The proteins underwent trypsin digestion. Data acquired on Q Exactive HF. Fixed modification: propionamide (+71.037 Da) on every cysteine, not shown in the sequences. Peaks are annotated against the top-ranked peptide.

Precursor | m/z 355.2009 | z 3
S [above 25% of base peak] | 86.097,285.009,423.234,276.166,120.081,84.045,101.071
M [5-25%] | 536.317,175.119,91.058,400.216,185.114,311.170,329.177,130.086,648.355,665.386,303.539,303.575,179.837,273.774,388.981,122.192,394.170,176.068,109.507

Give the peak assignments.
m/z 84.045: immonium Q-NH3
m/z 86.097: immonium L/I
m/z 101.071: immonium Q
m/z 120.081: immonium F
m/z 175.119: y1
m/z 276.166: y2
m/z 311.170: b3-H2O
m/z 329.177: b3
m/z 400.216: b4
m/z 423.234: y3
m/z 536.317: y4

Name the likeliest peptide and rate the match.
  LSQAQLFTR - very high

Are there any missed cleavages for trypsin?
Missed sites: 0.

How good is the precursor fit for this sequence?
Expected m/z 355.2013; deviation -1.2 ppm.

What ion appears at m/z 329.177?
Ion: b3. m/z: 329.177. Corresponds to the first 3 residues (LSQ), charge 1+.

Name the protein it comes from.
Acyl-coenzyme A thioesterase THEM4 (THEM4, A1A4L1), residues 105 to 113.